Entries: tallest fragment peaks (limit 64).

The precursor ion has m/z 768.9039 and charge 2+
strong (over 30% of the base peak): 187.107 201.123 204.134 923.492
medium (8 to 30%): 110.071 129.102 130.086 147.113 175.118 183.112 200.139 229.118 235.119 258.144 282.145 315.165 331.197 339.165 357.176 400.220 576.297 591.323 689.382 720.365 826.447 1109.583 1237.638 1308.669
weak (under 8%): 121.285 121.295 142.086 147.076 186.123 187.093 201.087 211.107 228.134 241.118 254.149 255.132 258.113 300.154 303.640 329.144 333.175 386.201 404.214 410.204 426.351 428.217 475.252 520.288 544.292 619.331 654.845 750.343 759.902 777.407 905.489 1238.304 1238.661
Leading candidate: EVAGAK[Carboxymethyl]PHITAAEGK [likely, 75%]
Observed mass: 1535.793 Da
Annotation: imm. H at 110.071; y1-H2O at 129.102; y1-NH3 at 130.086; y1 at 147.113; y2-H2O at 186.123; y2-NH3 at 187.107; int AE at 201.087; a2 at 201.123; y2 at 204.134; b2-H2O at 211.107; int VAG at 228.134; b2 at 229.118; int PH at 235.119; int AK[Carboxymethyl] at 258.144; b3-H2O at 282.145; b3 at 300.154; y3-H2O at 315.165; int AAEG at 329.144; y3 at 333.175; b4-H2O at 339.165; b4 at 357.176; y4-H2O at 386.201; a5 at 400.220; y4 at 404.214; b5-H2O at 410.204; b5 at 428.217; y5 at 475.252; int PHITA at 520.288; y6 at 576.297; int PHITAA at 591.323; y12++ at 619.331; y13++ at 654.845; y7 at 689.382; parent-H2O++ at 759.902; y8 at 826.447; y9-H2O at 905.489; y9 at 923.492; y10 at 1109.583; y12 at 1237.638; y13 at 1308.669

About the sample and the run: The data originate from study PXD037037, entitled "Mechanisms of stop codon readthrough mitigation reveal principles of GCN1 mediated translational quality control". Organisms in this study: Caenorhabditis elegans and Homo sapiens. The digest was prepared with trypsin. Instrument = Q Exactive HF; fragmentation = HCD.